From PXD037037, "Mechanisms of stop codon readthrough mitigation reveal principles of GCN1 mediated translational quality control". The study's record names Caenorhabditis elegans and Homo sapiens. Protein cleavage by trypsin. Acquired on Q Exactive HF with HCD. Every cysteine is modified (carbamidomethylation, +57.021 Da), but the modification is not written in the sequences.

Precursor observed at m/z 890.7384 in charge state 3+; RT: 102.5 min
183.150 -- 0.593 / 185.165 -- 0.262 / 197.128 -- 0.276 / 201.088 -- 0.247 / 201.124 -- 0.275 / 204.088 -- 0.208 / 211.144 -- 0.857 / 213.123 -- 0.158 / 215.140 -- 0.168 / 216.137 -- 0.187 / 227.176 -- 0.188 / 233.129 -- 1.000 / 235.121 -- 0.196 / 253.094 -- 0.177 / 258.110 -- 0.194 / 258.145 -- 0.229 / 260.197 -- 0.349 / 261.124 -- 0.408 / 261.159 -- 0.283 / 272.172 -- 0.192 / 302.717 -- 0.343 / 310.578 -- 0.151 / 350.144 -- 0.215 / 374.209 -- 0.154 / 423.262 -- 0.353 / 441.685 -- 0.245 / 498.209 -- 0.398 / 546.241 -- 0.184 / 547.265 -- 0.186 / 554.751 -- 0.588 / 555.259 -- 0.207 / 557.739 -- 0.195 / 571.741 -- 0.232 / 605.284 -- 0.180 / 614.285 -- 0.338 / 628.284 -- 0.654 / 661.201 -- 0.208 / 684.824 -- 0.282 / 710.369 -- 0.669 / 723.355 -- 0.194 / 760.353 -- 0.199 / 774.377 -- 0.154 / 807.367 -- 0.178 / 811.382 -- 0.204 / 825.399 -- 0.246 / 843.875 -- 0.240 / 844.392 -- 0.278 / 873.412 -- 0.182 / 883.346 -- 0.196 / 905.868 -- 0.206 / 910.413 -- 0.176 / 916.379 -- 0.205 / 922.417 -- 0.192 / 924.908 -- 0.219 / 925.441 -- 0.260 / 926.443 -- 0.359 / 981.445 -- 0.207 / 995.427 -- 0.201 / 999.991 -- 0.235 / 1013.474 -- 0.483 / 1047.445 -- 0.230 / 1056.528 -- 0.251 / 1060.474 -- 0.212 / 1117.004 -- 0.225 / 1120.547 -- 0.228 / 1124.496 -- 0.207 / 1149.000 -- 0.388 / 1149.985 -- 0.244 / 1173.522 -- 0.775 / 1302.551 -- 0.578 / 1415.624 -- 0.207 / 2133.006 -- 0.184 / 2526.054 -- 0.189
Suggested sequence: IPYPHDHTM(ox)FLECSTDGTEYIK (high)
Calculated monoisotopic mass: 2669.1778 Da | Precursor error: +5.8 ppm | Intensity explained: 39% | Cleavages seen: 13 of 21 | Protein match: Chitin-binding type-2 domain-containing protein (ule-1, O01780) | Location: 94-115 | Taxon: Caenorhabditis elegans | Measured neutral mass: 2669.193 Da | Stretches of unproven order: I1-P2, P4-D6, H7-M9, G17-E19, I21-K22
Ions assigned:
b2	211.14
y10	1173.52
y6	710.37
b10++	628.28
a2	183.15
b9++	554.75
y11	1302.55
y9	1013.47
y19++	1149.00
y8	926.44
y3	423.26
y2	260.20
b11++	684.82
y7	825.40
y19-CH4SO++	1117.00
int PHD	350.14
y12	1415.62
b6	723.36
b3	374.21